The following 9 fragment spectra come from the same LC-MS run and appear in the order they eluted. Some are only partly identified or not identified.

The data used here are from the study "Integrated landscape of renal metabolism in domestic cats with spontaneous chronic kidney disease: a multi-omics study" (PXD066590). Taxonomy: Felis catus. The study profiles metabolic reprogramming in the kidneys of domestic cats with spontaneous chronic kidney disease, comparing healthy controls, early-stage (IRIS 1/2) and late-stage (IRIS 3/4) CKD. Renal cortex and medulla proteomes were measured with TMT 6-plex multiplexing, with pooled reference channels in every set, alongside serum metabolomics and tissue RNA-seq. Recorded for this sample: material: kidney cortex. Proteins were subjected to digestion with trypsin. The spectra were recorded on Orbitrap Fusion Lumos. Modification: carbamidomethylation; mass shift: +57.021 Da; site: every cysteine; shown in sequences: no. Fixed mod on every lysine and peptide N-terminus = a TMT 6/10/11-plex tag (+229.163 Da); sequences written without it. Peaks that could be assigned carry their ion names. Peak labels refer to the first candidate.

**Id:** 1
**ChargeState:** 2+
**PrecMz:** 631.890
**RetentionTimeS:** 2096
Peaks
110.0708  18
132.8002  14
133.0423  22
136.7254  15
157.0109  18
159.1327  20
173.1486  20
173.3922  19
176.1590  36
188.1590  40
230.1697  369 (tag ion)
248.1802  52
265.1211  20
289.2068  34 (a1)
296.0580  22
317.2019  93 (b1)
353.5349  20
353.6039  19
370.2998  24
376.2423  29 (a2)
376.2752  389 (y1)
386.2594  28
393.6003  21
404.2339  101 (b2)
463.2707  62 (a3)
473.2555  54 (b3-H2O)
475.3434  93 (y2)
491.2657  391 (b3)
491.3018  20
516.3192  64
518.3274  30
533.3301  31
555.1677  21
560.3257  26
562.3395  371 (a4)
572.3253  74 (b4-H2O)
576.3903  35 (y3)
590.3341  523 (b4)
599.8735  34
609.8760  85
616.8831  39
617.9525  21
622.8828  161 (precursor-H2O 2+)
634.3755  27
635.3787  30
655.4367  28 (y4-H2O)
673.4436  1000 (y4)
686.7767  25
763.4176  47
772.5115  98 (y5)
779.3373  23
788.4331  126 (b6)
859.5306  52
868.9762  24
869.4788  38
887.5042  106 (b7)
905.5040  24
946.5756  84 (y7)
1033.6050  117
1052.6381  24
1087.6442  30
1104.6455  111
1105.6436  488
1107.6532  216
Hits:
1) SSSVPTVK (prob. 0.99)

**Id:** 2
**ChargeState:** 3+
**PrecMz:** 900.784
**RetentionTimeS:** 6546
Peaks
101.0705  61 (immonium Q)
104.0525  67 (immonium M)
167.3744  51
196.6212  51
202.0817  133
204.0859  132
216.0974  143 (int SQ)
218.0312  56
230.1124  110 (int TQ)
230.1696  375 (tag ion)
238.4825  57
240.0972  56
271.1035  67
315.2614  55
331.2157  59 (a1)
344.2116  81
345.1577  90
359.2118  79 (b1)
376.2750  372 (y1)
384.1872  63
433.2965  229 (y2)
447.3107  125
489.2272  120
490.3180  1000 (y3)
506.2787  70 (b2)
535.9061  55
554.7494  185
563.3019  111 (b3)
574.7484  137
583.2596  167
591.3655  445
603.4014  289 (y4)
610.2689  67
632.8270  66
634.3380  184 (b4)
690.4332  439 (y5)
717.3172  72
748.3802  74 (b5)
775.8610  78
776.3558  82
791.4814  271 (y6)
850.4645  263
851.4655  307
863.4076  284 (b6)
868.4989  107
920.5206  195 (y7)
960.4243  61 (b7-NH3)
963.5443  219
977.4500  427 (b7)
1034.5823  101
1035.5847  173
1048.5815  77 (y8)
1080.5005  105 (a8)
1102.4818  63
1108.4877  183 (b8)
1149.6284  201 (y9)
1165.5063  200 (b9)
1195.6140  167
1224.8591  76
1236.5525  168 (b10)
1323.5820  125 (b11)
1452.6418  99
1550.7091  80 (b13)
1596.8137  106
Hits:
1) EFGANDNMGASQVTQETSLGGK at M+1 (prob. 0.99)

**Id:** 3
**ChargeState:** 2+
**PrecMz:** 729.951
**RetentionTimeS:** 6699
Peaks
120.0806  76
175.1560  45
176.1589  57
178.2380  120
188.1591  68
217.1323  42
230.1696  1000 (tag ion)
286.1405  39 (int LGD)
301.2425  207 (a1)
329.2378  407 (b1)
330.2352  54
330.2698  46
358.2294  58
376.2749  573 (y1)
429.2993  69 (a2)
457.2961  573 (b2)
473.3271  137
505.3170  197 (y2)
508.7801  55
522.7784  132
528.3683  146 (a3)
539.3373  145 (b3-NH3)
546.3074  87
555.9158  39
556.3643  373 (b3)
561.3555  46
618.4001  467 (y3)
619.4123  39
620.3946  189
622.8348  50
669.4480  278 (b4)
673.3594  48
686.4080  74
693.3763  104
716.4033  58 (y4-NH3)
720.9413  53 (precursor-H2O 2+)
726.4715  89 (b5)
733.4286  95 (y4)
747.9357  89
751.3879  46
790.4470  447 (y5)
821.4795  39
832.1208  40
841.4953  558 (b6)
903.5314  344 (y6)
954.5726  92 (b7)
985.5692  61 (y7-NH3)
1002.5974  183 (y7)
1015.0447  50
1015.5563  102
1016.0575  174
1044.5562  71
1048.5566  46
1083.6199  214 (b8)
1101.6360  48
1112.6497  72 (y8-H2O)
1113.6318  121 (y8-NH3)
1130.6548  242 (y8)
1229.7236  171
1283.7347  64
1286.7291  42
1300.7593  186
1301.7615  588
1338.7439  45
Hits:
1) VQVLGDIEK (prob. 0.99)

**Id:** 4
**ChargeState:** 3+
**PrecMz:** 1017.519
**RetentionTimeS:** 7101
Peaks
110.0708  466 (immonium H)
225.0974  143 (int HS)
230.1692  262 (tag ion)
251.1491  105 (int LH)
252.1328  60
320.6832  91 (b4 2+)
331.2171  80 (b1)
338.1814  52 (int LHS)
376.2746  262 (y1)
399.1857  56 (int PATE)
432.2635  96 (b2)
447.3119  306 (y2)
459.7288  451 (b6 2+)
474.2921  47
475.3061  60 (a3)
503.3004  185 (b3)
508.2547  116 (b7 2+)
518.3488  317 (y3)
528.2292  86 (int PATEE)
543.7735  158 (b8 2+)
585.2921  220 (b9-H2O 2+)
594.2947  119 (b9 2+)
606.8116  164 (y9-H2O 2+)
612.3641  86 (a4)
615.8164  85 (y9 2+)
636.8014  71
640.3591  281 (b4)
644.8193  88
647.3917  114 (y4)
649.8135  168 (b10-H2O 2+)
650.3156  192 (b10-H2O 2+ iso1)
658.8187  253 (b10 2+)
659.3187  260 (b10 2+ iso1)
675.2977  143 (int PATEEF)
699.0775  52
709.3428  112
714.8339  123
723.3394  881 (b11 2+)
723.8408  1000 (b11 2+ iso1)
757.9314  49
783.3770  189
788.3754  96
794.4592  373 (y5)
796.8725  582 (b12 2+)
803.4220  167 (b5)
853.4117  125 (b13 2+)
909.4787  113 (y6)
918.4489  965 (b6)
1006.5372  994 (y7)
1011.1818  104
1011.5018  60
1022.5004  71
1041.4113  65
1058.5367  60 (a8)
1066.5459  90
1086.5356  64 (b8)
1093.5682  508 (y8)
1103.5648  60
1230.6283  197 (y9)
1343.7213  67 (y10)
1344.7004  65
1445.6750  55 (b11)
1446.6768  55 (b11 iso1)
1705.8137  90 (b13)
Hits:
1) TTAHYDPATEEFILHSPDFEAAK at M+2 (prob. 0.99)

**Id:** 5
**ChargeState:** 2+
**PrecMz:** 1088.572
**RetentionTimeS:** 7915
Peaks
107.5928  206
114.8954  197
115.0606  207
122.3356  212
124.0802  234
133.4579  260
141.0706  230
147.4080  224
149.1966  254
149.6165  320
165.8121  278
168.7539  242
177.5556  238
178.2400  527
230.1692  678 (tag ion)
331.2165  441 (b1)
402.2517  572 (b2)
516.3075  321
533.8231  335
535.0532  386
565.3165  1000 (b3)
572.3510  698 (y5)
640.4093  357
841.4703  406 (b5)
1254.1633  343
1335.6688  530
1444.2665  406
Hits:
1) TAYYLTSQTMVDNVALR at M+1 (prob. 0.85)
2) other (prob. 0.15)

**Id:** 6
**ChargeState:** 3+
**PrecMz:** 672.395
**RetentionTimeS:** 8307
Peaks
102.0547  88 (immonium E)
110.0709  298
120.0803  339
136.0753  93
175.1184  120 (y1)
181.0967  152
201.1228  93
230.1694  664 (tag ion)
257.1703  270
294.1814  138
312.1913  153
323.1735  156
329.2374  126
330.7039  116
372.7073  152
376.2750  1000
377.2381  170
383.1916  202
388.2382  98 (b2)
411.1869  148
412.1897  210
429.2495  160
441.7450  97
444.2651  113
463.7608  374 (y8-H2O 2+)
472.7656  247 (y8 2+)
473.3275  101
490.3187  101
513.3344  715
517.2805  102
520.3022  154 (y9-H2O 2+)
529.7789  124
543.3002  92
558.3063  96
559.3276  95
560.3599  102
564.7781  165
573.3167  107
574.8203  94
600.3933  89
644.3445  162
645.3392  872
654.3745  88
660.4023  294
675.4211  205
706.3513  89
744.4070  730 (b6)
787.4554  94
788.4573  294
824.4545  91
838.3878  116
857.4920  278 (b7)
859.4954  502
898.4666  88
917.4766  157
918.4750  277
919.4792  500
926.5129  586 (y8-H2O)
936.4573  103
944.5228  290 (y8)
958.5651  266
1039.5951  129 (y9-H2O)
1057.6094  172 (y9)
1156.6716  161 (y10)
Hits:
1) TGAIGDLVIVGERQLSR at M+2 (prob. 0.70)
2) other (prob. 0.30)

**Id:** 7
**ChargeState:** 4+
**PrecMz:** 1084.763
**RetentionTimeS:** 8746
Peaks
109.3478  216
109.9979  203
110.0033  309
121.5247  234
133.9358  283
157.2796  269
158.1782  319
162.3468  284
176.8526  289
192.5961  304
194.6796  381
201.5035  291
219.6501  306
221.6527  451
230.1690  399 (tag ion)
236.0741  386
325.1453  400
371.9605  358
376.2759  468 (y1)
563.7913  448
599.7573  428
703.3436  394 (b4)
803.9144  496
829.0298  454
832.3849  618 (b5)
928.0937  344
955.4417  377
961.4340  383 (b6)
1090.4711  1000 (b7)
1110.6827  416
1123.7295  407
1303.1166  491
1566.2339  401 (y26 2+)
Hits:
1) TQEDEEEISTSPGVSEFVSDAFDSCNLNQEDLRK at M+2 (prob. 0.50)
2) other (prob. 0.50)

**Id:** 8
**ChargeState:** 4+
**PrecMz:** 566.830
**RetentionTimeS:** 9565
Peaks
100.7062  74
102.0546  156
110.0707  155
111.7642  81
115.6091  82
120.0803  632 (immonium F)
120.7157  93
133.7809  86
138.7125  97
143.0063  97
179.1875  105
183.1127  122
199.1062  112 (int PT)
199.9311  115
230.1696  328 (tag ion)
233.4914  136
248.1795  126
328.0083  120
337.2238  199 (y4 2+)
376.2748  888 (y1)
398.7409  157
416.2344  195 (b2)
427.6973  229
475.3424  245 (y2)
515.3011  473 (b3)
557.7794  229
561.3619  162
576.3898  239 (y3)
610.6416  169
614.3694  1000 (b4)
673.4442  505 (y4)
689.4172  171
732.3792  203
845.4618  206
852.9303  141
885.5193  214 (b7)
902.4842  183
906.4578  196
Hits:
1) ADVVISAFGSVLSDPTVK at M+1 (prob. 0.90)

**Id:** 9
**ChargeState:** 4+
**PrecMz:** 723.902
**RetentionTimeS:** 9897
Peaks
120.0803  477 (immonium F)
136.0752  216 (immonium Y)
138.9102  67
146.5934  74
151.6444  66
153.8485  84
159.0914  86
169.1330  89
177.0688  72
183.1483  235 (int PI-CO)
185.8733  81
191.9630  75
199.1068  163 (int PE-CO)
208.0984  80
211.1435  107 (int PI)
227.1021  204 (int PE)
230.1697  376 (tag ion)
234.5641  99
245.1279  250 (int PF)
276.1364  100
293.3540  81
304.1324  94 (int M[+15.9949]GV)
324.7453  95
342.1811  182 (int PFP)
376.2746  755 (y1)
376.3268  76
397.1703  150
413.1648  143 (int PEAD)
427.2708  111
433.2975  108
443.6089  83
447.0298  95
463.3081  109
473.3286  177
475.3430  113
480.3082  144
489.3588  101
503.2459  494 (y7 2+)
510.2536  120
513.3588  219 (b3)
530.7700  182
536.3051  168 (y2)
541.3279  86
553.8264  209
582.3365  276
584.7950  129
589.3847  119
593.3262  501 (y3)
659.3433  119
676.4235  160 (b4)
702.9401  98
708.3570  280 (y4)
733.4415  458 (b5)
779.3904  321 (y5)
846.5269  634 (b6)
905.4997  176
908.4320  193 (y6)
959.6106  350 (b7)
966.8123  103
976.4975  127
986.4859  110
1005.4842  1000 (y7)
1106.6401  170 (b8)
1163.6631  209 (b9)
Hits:
1) ALVYGILM[+15.9949]GVAVPFPIPEADGCK at M+1 (prob. 0.99)